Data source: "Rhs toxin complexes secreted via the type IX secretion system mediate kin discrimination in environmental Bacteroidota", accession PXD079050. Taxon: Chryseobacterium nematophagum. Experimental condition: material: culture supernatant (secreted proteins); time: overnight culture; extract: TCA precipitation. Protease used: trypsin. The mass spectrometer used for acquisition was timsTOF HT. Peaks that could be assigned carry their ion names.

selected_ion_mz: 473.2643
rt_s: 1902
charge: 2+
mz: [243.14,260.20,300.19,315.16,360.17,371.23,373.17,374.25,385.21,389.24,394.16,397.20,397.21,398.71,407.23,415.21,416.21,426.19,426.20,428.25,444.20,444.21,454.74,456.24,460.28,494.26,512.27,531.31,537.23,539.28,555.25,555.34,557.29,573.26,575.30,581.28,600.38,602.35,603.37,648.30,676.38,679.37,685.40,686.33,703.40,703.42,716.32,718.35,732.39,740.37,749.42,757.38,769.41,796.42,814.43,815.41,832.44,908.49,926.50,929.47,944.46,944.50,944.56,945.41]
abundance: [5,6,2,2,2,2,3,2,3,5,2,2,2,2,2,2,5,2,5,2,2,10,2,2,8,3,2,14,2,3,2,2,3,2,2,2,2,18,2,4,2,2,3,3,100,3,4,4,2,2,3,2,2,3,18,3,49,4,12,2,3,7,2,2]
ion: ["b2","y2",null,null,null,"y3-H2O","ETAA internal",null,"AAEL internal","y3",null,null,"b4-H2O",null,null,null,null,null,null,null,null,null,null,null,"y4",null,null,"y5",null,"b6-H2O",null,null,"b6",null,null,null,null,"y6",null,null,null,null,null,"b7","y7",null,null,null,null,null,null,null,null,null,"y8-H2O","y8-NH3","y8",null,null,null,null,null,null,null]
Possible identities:
1) IETAAAELK (secure, 99%)
Mods: none
Formula: C41H72N10O15
Matched intensity: 64%
Cleavages seen: 7 of 8
Organism: Chryseobacterium nematophagum
Neutral mass: 944.514 Da
Termini: one end was not made by the enzyme
Residues whose order the peaks leave open: L8-K9